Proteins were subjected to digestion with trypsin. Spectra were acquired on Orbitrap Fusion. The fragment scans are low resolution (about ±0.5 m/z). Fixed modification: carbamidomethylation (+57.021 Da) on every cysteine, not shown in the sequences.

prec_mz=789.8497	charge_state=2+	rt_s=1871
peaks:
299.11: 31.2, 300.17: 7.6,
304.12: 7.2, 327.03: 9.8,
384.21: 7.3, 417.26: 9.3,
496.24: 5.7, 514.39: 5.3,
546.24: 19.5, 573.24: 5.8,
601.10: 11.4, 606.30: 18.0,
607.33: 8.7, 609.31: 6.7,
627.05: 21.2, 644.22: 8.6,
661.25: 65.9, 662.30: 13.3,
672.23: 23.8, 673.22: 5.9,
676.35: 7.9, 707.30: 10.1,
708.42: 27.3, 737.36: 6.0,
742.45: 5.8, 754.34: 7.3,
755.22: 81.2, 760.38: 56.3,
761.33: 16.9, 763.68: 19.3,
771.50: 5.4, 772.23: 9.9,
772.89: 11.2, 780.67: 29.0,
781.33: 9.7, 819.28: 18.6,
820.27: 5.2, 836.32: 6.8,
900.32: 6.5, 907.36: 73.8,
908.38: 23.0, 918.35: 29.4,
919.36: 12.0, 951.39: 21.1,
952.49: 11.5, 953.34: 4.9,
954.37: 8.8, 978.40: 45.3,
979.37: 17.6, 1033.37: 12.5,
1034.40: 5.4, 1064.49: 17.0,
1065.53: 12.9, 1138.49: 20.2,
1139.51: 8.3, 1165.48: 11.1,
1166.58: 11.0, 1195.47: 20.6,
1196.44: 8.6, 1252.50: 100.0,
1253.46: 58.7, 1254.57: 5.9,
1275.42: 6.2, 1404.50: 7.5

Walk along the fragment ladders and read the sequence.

The precursor ion (m/z 789.8497, charge 2+) has a neutral mass of 1577.685 Da.

From a start of water plus a proton (19.018), the y ions read from the C-terminal end:
y2 304.12: +285.10 = tentatively E + R, or V + W, order unknown
y3 417.26: +113.14 = L/I
y4 546.24: +128.98 = E
y5 661.25: +115.01 = D
y6 760.38: +99.13 = V
y7 907.36: +146.98 = F
y8 978.40: +71.04 = A
y9 1138.49: +160.09 = C(+57.02)
y10 1195.47: +56.98 = G
y11 1252.50: +57.03 = G
Spacing between the final y ion and MH+: 326.19 = possibly Y + Y

We read the b series from the N-terminus, starting from a proton (1.007):
b2 327.03: +326.02 = possibly Y + Y
b3 384.21: +57.18 = G
b5 601.10: +216.89 = tentatively C(+57.02) + G, order unknown
b6 672.23: +71.13 = A
b7 819.28: +147.05 = F
b8 918.35: +99.07 = V
b9 1033.37: +115.02 = D
b11 1275.42: +242.05 = tentatively E + L/I, or K/Q + N, order unknown
b12 1404.50: +129.08 = E
Delta mass, final b ion to full peptide (MH+ minus water): 156.18 = R

Sequence with mass gaps: [326.02]GGCAFVDELER. Each L may be isoleucine.

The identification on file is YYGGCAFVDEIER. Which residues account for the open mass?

YY weighs 326.127, for the gap of 326.02.
Total: 1577.682 Da calculated, 1577.685 Da from the precursor.

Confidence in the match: very strong
Labelled peaks: 299.11 -> a2, 304.12 -> y2, 327.03 -> b2, 384.21 -> b3, 417.26 -> y3, 546.24 -> y4, 573.24 -> a5, 601.10 -> b5, 644.22 -> y5-NH3 or a6, 661.25 -> y5, 662.30 -> y5 M+1, 672.23 -> b6, 673.22 -> b6 M+1, 708.42 -> y12^2+, 742.45 -> y6-H2O, 760.38 -> y6, 761.33 -> y6 M+1, 780.67 -> precursor-H2O^2+, 819.28 -> b7, 820.27 -> b7 M+1, 900.32 -> b8-H2O, 907.36 -> y7, 908.38 -> y7 M+1, 918.35 -> b8, 919.36 -> b8 M+1, 978.40 -> y8, 979.37 -> y8 M+1, 1033.37 -> b9, 1034.40 -> b9 M+1, 1138.49 -> y9, 1139.51 -> y9 M+1, 1195.47 -> y10, 1196.44 -> y10 M+1, 1252.50 -> y11, 1253.46 -> y11 M+1, 1275.42 -> b11, 1404.50 -> b12